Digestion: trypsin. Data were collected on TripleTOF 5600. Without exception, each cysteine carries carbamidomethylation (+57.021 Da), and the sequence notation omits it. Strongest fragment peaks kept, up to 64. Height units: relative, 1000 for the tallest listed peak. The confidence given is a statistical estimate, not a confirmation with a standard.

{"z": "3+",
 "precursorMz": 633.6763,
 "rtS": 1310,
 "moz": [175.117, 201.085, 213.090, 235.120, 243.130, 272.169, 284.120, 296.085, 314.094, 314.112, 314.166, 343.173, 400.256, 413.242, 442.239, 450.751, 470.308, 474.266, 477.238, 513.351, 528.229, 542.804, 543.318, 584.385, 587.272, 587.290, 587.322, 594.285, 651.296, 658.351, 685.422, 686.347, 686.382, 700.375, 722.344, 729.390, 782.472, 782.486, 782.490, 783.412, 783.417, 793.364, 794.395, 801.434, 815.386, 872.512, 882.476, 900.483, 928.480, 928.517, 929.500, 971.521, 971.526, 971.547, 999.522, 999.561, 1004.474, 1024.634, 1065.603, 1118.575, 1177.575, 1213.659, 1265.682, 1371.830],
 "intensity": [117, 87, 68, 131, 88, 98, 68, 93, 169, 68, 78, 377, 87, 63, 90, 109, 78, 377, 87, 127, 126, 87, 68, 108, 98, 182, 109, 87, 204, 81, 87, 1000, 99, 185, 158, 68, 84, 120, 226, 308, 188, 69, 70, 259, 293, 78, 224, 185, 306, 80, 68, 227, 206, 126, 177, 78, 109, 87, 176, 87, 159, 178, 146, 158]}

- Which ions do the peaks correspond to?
  - y1 +R, 175.117
- y4 +AVE, 474.266
- y6 +PD, 686.347
- y7 +E, 815.386
- y8 +L, 928.480
- y9 +A, 999.522
- b3 +RAD, 343.173
- b5 +PF, 587.290
- b6 +L, 700.375
- b7 +T, 801.434
- b8 +V, 900.483
- b8²⁺, 450.751
- b9 +A, 971.526
- b10²⁺ +L, 542.804
- b11 +E, 1213.659
- b7-H2O, 783.417
- b8-H2O, 882.476
- b8-NH3²⁺, 442.239

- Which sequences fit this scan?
  RADPFLTVALEPDAVER, fairly high

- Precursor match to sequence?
  Calculated m/z: 633.6705; error: +9.1 ppm.

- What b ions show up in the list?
  b3, b5, b6, b7, b8, b9, b10 and b11.

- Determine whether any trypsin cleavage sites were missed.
  1, on the C-terminal side of R1.

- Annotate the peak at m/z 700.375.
  Assignment for m/z 700.375: b6, i.e. the first 6 residues (RADPFL), charge 1+.